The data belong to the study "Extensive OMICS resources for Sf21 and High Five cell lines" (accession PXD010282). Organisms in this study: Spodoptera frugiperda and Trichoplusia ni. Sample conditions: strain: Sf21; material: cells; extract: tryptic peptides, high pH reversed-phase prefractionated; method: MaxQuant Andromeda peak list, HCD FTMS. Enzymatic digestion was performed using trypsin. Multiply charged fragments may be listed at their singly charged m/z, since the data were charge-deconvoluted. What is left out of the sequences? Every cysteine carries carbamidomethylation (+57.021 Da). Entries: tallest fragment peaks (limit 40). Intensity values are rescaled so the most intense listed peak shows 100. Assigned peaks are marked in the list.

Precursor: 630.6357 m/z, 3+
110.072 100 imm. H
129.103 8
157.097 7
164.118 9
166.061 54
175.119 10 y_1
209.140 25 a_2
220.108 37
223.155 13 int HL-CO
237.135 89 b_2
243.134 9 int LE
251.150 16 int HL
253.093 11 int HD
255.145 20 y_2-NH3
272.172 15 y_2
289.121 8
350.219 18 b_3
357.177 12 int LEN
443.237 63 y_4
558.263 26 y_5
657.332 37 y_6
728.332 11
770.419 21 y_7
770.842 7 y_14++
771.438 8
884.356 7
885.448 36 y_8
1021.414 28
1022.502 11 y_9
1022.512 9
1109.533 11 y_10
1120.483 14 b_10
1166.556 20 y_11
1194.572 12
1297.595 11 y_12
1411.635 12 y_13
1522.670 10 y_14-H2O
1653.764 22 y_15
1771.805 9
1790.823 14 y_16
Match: VHLENMGSHDIVDGNPR
Confidence in the match: 0.99
Bonds covered: 15 of 16; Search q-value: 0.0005; Measured neutral mass: 1888.885 Da; Residues the ladder does not order: G14-N15